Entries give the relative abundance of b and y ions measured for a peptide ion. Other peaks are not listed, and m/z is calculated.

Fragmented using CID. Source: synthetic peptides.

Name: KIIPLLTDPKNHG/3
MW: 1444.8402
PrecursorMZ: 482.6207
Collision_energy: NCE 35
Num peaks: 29
213.098 3 y2+
226.665 2 b4++
242.186 2 b2+
276.648 100 y5++
327.141 6 y3+
334.162 3 y6++
339.749 3 b6++
355.270 8 b3+
384.685 6 y7++
390.273 4 b7++
441.227 7 y8++
447.787 2 b8++
452.323 16 b4+
455.236 12 y4+
497.769 2 y9++
546.296 78 y10++
552.289 28 y5+
560.360 2 b10++
565.407 11 b5+
602.838 57 y11++
617.382 6 b11++
659.380 50 y12++
667.316 8 y6+
678.491 6 b6+
768.363 9 y7+
779.539 2 b7+
881.448 4 y8+
894.566 25 b8+
1091.584 3 y10+

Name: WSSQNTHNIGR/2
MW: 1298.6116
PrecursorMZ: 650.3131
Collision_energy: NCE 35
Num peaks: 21
232.140 31 y2+
274.119 12 b2+
345.224 25 y3+
406.212 6 y7++
459.267 56 y4+
470.241 12 y8++
513.757 100 y9++
534.747 6 b9++
557.273 75 y10++
563.257 12 b10++
596.326 62 y5+
603.252 38 b5+
697.374 31 y6+
811.417 44 y7+
841.359 25 b7+
939.476 25 y8+
955.402 19 b8+
1026.508 31 y9+
1068.486 31 b9+
1113.540 6 y10+
1125.507 12 b10+

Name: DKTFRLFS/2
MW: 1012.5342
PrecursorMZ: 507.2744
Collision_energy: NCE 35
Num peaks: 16
244.129 19 b2+
253.118 5 y2+
324.677 1 b5++
345.177 8 b3+
366.202 2 y3+
381.219 3 b6++
385.713 1 y6++
449.761 66 y7++
454.753 50 b7++
492.245 14 b4+
522.303 6 y4+
648.346 7 b5+
669.372 36 y5+
761.430 8 b6+
770.420 100 y6+
908.499 3 b7+

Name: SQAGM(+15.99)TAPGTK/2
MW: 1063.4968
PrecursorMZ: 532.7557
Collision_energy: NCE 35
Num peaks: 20
216.098 39 b2+
248.160 1 y2+
287.135 16 b3+
287.663 2 y6++
305.182 3 y3+
344.156 2 b4+
361.181 2 y7++
402.235 88 y4+
425.210 10 y9++
473.272 18 y5+
489.240 6 y10++
491.192 7 b5+
574.320 21 y6+
592.240 5 b6+
663.277 22 b7+
721.355 10 y7+
760.329 3 b8+
778.376 42 y8+
849.413 100 y9+
918.399 5 b10+

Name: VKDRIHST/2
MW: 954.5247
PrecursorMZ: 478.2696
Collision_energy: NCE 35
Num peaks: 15
207.098 10 y2+
228.171 13 b2+
343.198 11 b3+
344.156 10 y3+
364.688 4 y6++
375.224 100 b6++
418.741 94 b7++
428.735 40 y7++
457.241 16 y4+
499.299 3 b4+
612.383 16 b5+
613.342 25 y5+
728.369 50 y6+
749.442 44 b6+
856.464 3 y7+

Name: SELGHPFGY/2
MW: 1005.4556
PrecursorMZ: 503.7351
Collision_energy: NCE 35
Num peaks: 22
182.081 72 y1+
217.082 53 b2+
239.103 98 y2+
262.627 3 b5++
310.645 5 y5++
311.153 36 b6++
330.166 21 b3+
339.156 5 y6++
384.687 2 b7++
386.171 2 y3+
387.187 10 b4+
395.698 21 y7++
413.198 59 b8++
460.219 5 y8++
483.224 24 y4+
524.246 14 b5+
620.283 3 y5+
621.299 3 b6+
677.304 53 y6+
768.367 22 b7+
790.388 100 y7+
825.389 31 b8+

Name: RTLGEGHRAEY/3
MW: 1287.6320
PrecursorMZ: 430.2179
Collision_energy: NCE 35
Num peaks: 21
129.582 1 b2++
182.081 23 y1+
186.124 1 b3++
258.156 3 b2+
279.156 1 b5++
338.164 28 y5++
366.675 91 y6++
371.240 10 b3+
376.196 92 b7++
382.161 3 y3+
454.246 21 b8++
459.707 4 y8++
489.765 22 b9++
516.249 1 y9++
538.262 28 y4+
554.286 100 b10++
557.304 58 b5+
566.773 5 y10++
614.326 14 b6+
675.321 9 y5+
732.342 9 y6+

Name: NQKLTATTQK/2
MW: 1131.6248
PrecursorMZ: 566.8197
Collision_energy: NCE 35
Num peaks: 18
243.109 23 b2+
275.171 2 y2+
371.204 9 b3+
376.219 11 y3+
445.769 21 y8++
477.267 15 y4+
484.288 30 b4+
493.767 4 b9++
509.798 13 y9++
548.304 49 y5+
585.336 9 b5+
649.352 72 y6+
656.373 6 b6+
757.420 9 b7+
762.436 100 y7+
858.468 4 b8+
890.531 70 y8+
986.527 9 b9+

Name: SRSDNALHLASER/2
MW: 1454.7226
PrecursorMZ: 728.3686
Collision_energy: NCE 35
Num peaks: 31
244.140 6 b2+
304.162 3 y2+
331.172 4 b3+
356.690 3 y6++
391.194 7 y3+
441.215 21 b8++
446.199 72 b4+
462.231 15 y4+
497.757 14 b9++
505.773 2 y9++
533.275 9 b10++
560.242 8 b5+
563.286 2 y10++
575.315 19 y5+
576.791 7 b11++
606.802 6 y11++
631.279 7 b6+
641.313 6 b12++
684.853 3 y12++
712.374 32 y6+
744.363 22 b7+
825.458 15 y7+
881.422 17 b8+
896.495 15 y8+
994.506 15 b9+
1010.538 100 y9+
1065.544 10 b10+
1125.565 8 y10+
1152.576 2 b11+
1212.597 21 y11+
1281.618 31 b12+

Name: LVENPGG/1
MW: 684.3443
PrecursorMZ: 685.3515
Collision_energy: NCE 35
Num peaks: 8
213.160 13 b2+
230.114 29 y3+
342.202 6 b3+
344.156 22 y4+
456.245 100 b4+
473.199 18 y5+
553.298 12 b5+
610.320 13 b6+

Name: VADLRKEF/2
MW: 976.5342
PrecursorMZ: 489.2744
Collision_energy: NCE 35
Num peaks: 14
166.086 24 y1+
171.113 13 b2+
286.140 11 b3+
295.129 2 y2+
342.214 3 b6++
346.708 5 y5++
404.222 16 y6++
406.735 100 b7++
439.740 9 y7++
579.325 1 y4+
683.420 5 b6+
692.409 22 y5+
807.436 46 y6+
812.462 58 b7+